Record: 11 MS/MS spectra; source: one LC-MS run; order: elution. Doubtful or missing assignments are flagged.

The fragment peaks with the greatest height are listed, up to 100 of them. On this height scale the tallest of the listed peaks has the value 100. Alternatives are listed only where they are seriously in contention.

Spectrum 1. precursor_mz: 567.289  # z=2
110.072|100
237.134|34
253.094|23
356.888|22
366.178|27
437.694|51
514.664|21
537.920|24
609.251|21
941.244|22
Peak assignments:
* 253.094 = b2
* 609.251 = b5
* 437.694 = b7²⁺
* 110.072 = imm(H)
Sequence: HDENLHQIK (high)
Share of listed intensity explained: 56%
Cleavages seen: 3 of 8
From protein: Biotin carboxyl carrier protein of acetyl-CoA carboxylase (BATR1942_10490, A0ABM5LYV8)
Precursor neutral mass: 1132.563 Da

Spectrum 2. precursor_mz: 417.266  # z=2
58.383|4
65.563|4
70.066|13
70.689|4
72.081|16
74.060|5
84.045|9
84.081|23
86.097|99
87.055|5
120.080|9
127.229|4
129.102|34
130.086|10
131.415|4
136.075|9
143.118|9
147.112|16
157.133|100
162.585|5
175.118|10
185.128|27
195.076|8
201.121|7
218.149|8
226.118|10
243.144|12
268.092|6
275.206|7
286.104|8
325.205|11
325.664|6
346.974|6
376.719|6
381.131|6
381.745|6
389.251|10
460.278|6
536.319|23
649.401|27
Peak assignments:
* 147.112 = y1
* 275.206 = y2
* 389.251 = y3
* 536.319 = y4
* 649.401 = y5
* 325.205 = y5²⁺
* 381.745 = y6²⁺
* 185.128 = b2
* 129.102 = y1-H2O
* 130.086 = y1-NH3
* 157.133 = a2
* 243.144 = internal NK
* 84.081 = imm(K-NH3)
* 86.097 = imm(L/I)
* 87.055 = imm(N)
* 120.080 = imm(F)
Sequence: AILFNKK (very high)
Share of listed intensity explained: 71%
Cleavages seen: 6 of 6
From protein: Glycerol kinase (glpK, A0ABM5LU50)
Precursor neutral mass: 832.517 Da

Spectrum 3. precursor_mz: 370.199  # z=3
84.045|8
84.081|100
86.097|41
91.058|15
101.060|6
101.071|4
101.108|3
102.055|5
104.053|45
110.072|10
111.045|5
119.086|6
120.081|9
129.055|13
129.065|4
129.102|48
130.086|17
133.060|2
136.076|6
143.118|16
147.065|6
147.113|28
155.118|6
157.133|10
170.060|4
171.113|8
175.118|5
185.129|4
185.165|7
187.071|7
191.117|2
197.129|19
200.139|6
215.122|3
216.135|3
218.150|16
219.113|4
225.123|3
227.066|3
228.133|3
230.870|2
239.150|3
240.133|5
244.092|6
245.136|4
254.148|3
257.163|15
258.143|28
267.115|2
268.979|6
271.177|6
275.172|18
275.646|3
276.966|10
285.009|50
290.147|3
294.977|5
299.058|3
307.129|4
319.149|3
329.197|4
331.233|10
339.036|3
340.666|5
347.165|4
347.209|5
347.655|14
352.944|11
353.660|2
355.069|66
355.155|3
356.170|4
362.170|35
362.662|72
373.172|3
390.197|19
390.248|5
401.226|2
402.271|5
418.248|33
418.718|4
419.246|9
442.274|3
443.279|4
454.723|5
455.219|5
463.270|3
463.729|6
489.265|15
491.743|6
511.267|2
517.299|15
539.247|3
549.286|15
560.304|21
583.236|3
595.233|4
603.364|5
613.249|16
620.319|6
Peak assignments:
* 147.113 = y1
* 275.172 = y2
* 390.197 = y3
* 489.265 = y4
* 245.136 = y4²⁺
* 560.304 = y5
* 200.139 = b2
* 347.209 = b3
* 418.248 = b4
* 549.286 = b5
* 620.319 = b6
* 129.102 = y1-H2O
* 130.086 = y1-NH3
* 258.143 = y2-NH3
* 373.172 = y3-NH3
* 329.197 = b3-H2O
* 101.108 = a1
* 390.248 = a4
* 290.147 = internal AFA
* 84.045 = imm(Q-NH3)
* 84.081 = imm(K-NH3)
* 101.071 = imm(Q)
* 104.053 = imm(M)
* 120.081 = imm(F)
Sequence: KAFAMAVDQK (very high)
Share of listed intensity explained: 39%
Cleavages seen: 8 of 9
From protein: Dipeptide ABC transporter (Dipeptide-binding lipoprotein) (BATR1942_04165, A0ABM5LVM4)
Precursor neutral mass: 1107.575 Da

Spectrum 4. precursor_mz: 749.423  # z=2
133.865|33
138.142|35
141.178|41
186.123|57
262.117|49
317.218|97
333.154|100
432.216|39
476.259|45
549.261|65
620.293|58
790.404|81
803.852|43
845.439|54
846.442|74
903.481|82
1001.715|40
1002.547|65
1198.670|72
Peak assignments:
* 549.261 = y7
* 620.293 = y8
* 790.404 = y10
* 903.481 = y11
* 1002.547 = y12
* 1198.670 = y14
* 186.123 = b2
Sequence: GKNPVVIGIAGGSGSGK (high)
Share of listed intensity explained: 42%
Cleavages seen: 7 of 16
From protein: Uridine kinase (udk, A0ABM5LZF8)
Precursor neutral mass: 1496.831 Da

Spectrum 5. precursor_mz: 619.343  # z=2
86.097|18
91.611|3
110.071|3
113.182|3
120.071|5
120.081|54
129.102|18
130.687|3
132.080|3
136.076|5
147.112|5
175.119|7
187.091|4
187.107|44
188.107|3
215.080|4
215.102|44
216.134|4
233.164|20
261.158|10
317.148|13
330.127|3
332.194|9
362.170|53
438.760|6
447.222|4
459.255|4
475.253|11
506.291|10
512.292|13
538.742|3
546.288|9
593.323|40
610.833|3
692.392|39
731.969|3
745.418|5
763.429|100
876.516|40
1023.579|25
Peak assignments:
* 147.112 = y1
* 506.291 = y5
* 593.323 = y6
* 692.392 = y7
* 763.429 = y8
* 876.516 = y9
* 438.760 = y9²⁺
* 1023.579 = y10
* 512.292 = y10²⁺
* 215.102 = b2
* 362.170 = b3
* 475.253 = b4
* 546.288 = b5
* 129.102 = y1-H2O
* 745.418 = y8-H2O
* 187.107 = a2
* 610.833 = precursor-NH3²⁺
* 216.134 = internal SK
* 233.164 = internal FI-CO
* 261.158 = internal FI
* 332.194 = internal FIA
* 86.097 = imm(L/I)
* 120.081 = imm(F)
Sequence: DVFIAVSGSSKK (very high)
Share of listed intensity explained: 89%
Cleavages seen: 7 of 11
From protein: Transcriptional regulator for sigma-G-dependent genes (BATR1942_18890, A0ABM5M3G8)
Precursor neutral mass: 1236.671 Da

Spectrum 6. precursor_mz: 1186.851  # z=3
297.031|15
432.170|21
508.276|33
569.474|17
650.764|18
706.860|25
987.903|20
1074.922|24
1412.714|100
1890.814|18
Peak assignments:
* 508.276 = y4
* 1412.714 = y13
* 706.860 = y13²⁺
* 432.170 = b4
Sequence: SDQTMNMDDTHTHSESSEIPEGLTAAQHPTYK (low)
Precursor neutral mass: 3557.531 Da

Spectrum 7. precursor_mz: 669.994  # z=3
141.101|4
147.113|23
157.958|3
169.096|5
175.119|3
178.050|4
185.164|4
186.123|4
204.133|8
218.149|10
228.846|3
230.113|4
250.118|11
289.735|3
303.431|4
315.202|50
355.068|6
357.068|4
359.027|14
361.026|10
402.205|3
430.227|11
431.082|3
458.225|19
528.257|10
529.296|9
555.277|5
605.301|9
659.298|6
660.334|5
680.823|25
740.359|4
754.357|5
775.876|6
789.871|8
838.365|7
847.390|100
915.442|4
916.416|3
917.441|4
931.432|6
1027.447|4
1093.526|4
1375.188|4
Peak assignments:
* 147.113 = y1
* 218.149 = y2
* 315.202 = y3
* 430.227 = y4
* 1093.526 = y10
* 915.442 = b8
* 458.225 = b8²⁺
* 680.823 = b12²⁺
* 754.357 = b13²⁺
* 789.871 = b14²⁺
* 847.390 = b15²⁺
* 931.432 = b17²⁺
* 141.101 = internal PA-CO
* 169.096 = internal PA
* 555.277 = internal PGDIAT
Sequence: FADRRPGDIATC(cam)FADPAK (high)
Share of listed intensity explained: 63%
Cleavages seen: 7 of 17
From protein: UDP-glucose 4-epimerase (BATR1942_17395, A0ABM5M313)
Precursor neutral mass: 2006.960 Da

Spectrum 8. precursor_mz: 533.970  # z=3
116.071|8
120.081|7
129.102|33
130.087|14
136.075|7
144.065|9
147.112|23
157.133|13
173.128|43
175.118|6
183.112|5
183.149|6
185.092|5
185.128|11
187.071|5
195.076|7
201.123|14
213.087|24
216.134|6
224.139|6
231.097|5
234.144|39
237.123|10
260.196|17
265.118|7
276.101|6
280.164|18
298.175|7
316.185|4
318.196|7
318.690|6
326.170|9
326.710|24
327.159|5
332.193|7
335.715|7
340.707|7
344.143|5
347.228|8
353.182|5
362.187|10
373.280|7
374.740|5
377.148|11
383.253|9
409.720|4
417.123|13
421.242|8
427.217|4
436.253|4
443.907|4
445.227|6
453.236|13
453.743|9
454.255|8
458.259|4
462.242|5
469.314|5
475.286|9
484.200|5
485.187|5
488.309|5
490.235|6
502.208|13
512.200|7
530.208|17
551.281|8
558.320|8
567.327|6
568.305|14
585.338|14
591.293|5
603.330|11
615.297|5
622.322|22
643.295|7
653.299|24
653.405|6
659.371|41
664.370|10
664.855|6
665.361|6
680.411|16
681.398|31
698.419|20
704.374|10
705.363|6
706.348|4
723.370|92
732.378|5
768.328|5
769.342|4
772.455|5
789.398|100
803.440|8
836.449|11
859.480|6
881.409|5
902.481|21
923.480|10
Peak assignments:
* 147.112 = y1
* 260.196 = y2
* 373.280 = y3
* 488.309 = y4
* 603.330 = y5
* 732.378 = y6
* 789.398 = y7
* 902.481 = y8
* 585.338 = b5
* 698.419 = b6
* 129.102 = y1-H2O
* 130.087 = y1-NH3
* 213.087 = b2-NH3
* 567.327 = b5-H2O
* 568.305 = b5-NH3
* 680.411 = b6-H2O
* 681.398 = b6-NH3
* 340.707 = b6-H2O²⁺
* 344.143 = internal DDI
* 417.123 = internal GEDD
* 469.314 = internal KLNI
Sequence: QTKLNIIGEDDIIK (very high)
Share of listed intensity explained: 33%
Cleavages seen: 9 of 13
From protein: Ribonuclease J (rnj, A0ABM5LVU7)
Precursor neutral mass: 1598.888 Da

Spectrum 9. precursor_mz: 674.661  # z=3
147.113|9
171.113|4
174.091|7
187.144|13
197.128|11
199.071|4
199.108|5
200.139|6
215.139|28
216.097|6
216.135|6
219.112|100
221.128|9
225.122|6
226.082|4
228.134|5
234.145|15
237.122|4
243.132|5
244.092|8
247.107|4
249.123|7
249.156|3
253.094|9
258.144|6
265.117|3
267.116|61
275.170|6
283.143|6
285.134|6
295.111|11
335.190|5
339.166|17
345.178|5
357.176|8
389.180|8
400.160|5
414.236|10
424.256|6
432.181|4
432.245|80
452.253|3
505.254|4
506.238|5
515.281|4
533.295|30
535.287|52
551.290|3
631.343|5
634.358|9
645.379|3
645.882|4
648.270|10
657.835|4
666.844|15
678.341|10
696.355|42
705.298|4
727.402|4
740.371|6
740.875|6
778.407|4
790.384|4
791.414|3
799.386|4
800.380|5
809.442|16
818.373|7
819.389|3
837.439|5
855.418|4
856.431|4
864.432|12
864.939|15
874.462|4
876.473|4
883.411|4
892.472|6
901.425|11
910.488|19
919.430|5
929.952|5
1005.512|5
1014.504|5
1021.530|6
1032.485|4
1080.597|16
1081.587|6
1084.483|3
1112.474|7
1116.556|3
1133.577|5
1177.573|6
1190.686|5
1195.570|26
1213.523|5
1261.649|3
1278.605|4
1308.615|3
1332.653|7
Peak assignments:
* 147.113 = y1
* 234.145 = y2
* 335.190 = y3
* 432.245 = y4
* 533.295 = y5
* 696.355 = y6
* 809.442 = y7
* 910.488 = y8
* 1080.597 = y10
* 1332.653 = y12
* 666.844 = y12²⁺
* 740.371 = y13²⁺
* 864.432 = y15²⁺
* 929.952 = y16²⁺
* 295.111 = b2
* 1112.474 = b9
* 1213.523 = b10
* 216.135 = y2-H2O
* 414.236 = y4-H2O
* 515.281 = y5-H2O
* 258.144 = y5-H2O²⁺
* 678.341 = y6-H2O
* 892.472 = y8-H2O
* 657.835 = y12-H2O²⁺
* 855.418 = y15-H2O²⁺
* 1308.615 = b11-H2O
* 267.116 = a2
* 171.113 = internal GL
* 187.144 = internal LT-CO
* 197.128 = internal LT-H2O
* 199.108 = internal TP
* 215.139 = internal LT
* 221.128 = internal TF-CO
* 237.122 = internal YT-CO
* 247.107 = internal YT-H2O
* 249.123 = internal TF
* 253.094 = internal HD
* 265.117 = internal YT
* 285.134 = internal FH
* 400.160 = internal FHD
* 740.875 = y13²⁺ isotope
* 864.939 = y15²⁺ isotope
Sequence: YMTFFHDGLTIYTPTSK (very high)
Share of listed intensity explained: 54%
Cleavages seen: 13 of 16
From protein: General stress protein (BATR1942_20825, A0ABM5M4J8)
Precursor neutral mass: 2020.961 Da

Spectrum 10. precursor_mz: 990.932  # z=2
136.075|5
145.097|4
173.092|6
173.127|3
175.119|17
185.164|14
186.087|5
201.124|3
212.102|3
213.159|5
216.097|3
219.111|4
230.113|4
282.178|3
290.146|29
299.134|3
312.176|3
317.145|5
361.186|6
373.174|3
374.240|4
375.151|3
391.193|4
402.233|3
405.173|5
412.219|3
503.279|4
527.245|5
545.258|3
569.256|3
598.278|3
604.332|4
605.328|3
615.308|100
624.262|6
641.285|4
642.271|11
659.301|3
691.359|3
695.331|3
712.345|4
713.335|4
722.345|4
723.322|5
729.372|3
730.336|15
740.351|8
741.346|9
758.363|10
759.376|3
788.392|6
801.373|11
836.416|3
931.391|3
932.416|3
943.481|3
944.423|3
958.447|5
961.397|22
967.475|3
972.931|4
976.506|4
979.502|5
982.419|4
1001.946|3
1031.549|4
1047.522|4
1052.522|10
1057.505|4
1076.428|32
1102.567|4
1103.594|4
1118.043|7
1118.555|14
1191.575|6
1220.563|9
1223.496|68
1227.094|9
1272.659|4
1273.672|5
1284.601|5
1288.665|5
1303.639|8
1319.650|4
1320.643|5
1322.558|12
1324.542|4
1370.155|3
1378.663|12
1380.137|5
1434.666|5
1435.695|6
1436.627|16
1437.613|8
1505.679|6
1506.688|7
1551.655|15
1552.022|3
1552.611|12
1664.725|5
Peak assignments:
* 175.119 = y1
* 290.146 = y2
* 405.173 = y3
* 615.308 = y5
* 730.336 = y6
* 801.373 = y7
* 961.397 = y8
* 1076.428 = y9
* 1223.496 = y10
* 1322.558 = y11
* 1436.627 = y12
* 1551.655 = y13
* 1664.725 = y14
* 173.092 = b2
* 230.113 = b3
* 317.145 = b4
* 545.258 = b6
* 659.301 = b7
* 758.363 = b8
* 598.278 = y5-NH3
* 931.391 = y17-H2O²⁺
* 212.102 = b3-H2O
* 299.134 = b4-H2O
* 412.219 = b5-H2O
* 527.245 = b6-H2O
* 641.285 = b7-H2O
* 642.271 = b7-NH3
* 740.351 = b8-H2O
* 741.346 = b8-NH3
* 145.097 = a2
* 982.419 = precursor-NH3²⁺
* 173.127 = internal SL-CO
* 201.124 = internal SL
* 216.097 = internal AGS
* 373.174 = internal GSLD
Sequence: TAGSLDNVFDC(cam)ADPLDDR (very high)
Share of listed intensity explained: 58%
Cleavages seen: 15 of 17
From protein: Acyl-CoA dehydrogenase (BATR1942_02810, A0ABM5LUK9)
Precursor neutral mass: 1979.849 Da
Apparently also in the isolation window: AFAALADVYVNDAFGAAHR/2 at m/z 989.99, with b2 219.111, y2 312.176, b4 361.186, y9 958.447, y12 1319.650, y13 1434.666

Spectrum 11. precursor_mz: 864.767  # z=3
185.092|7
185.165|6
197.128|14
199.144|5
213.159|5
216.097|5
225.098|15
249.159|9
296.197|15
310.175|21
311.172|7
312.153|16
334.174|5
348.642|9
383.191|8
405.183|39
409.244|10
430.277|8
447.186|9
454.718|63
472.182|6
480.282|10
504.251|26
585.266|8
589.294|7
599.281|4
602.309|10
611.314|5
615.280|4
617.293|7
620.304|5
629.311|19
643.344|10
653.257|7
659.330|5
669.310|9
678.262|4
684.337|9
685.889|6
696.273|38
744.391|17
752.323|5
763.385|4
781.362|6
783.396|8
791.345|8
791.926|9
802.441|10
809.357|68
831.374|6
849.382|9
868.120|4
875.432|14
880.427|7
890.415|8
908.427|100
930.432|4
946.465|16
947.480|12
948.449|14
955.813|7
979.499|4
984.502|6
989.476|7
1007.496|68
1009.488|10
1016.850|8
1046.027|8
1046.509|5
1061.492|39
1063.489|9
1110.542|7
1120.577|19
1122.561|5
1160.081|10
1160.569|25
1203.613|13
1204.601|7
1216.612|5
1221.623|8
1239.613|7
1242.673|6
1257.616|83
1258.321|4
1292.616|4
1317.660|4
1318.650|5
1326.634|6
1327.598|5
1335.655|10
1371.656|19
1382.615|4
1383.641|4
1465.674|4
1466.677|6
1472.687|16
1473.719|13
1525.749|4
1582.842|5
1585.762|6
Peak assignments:
* 310.175 = y2
* 409.244 = y3
* 480.282 = y4
* 643.344 = y5
* 744.391 = y6
* 875.432 = y7
* 946.465 = y8
* 1061.492 = y9
* 1160.569 = y10
* 1257.616 = y11
* 629.311 = y11²⁺
* 1371.656 = y12
* 225.098 = b2
* 696.273 = b6
* 348.642 = b6²⁺
* 809.357 = b7
* 405.183 = b7²⁺
* 908.427 = b8
* 454.718 = b8²⁺
* 1007.496 = b9
* 504.251 = b9²⁺
* 1120.577 = b10
* 1221.623 = b11
* 611.314 = b11²⁺
* 1335.655 = b12
* 1239.613 = y11-H2O
* 620.304 = y11-H2O²⁺
* 678.262 = b6-H2O
* 791.345 = b7-H2O
* 890.415 = b8-H2O
* 989.476 = b9-H2O
* 1203.613 = b11-H2O
* 602.309 = b11-H2O²⁺
* 1317.660 = b12-H2O
* 1318.650 = b12-NH3
* 659.330 = b12-H2O²⁺
* 781.362 = a7
* 880.427 = a8
* 979.499 = a9
* 185.092 = internal SP
* 185.165 = internal VI-CO
* 197.128 = internal PV
* 199.144 = internal VV
* 213.159 = internal VI
* 216.097 = internal TN
* 311.172 = internal NPV
* 312.153 = internal PVD
* 334.174 = internal YAV
* 383.191 = internal PVDA
* 472.182 = internal PDC(cam)V
* 585.266 = internal PDC(cam)VI
* 615.280 = internal PVDAMT
* 684.337 = internal PDC(cam)VIV
Sequence: HSPDC(cam)VIVVLTNPVDAMTYAVYK (very high)
Share of listed intensity explained: 74%
Cleavages seen: 17 of 22
From protein: Malate dehydrogenase (mdh, A0ABM5M028)
Precursor neutral mass: 2591.279 Da

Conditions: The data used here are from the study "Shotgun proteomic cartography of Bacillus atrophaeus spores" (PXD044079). Origin (species): Bacillus atrophaeus ATCC 9372. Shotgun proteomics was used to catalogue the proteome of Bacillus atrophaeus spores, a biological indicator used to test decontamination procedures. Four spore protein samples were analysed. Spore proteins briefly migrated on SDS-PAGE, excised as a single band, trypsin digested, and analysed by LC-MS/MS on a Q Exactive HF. Protease used: trypsin. What were the spectra measured on? Q Exactive HF.